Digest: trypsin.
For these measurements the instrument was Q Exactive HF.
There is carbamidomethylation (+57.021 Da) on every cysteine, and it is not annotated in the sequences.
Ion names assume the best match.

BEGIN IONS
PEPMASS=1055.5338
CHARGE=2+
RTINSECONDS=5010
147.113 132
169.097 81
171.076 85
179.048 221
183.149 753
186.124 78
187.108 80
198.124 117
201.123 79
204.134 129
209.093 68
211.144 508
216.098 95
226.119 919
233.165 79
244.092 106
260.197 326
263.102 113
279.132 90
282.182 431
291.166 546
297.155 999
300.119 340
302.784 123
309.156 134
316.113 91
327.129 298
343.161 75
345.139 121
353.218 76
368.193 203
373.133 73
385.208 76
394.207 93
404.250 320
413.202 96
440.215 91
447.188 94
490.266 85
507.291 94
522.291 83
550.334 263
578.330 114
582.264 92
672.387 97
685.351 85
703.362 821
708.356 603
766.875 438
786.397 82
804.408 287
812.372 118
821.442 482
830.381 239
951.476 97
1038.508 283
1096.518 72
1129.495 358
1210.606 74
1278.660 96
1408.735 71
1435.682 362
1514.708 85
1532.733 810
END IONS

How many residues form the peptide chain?
Length: 20 residues.

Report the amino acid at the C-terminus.
That is lysine (K).

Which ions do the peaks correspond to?
| m/z | ion |
|---|---|
| 147.113 | y1 +K |
| 204.134 | y2 +G |
| 291.166 | y3 +S |
| 404.250 | y4 +I |
| 703.362 | y7 +PSD |
| 804.408 | y8 +T |
| 951.476 | y9 +F |
| 1038.508 | y10 +S |
| 1435.682 | y13 +PNW |
| 1532.733 | y14 +P |
| 766.875 | y14²⁺ |
| 211.144 | b2 +PI |
| 282.182 | b3 +A |
| 507.291 | b5 +PQ |
| 578.330 | b6 +A |
| 186.124 | y2-H2O |
| 187.108 | y2-NH3 |
| 685.351 | y7-H2O |
| 786.397 | y8-H2O |
| 490.266 | b5-NH3 |
| 183.149 | a2 |
| 550.334 | a6 |
| 169.097 | int. AP |
| 198.124 | int. PQ-CO |
| 201.123 | int. IS |
| 226.119 | int. PQ |
| 297.155 | int. APQ |
| 300.119 | int. PSD |
| 309.156 | int. PPN |
| 368.193 | int. APQA |
| 394.207 | int. PQAP |
| 413.202 | int. PSDI |
| 582.264 | int. PPNWS |

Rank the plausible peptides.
{"PIAPQAPPNWSFTPSDISGK": "99%"}

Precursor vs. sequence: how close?
The theoretical m/z is 1055.5338, which gives an error of 0.0 ppm.

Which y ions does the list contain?
y1, y2, y3, y4, y7, y8, y9, y10, y13 and y14.

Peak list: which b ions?
b2, b3, b5 and b6.

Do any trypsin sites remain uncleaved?
No missed cleavages.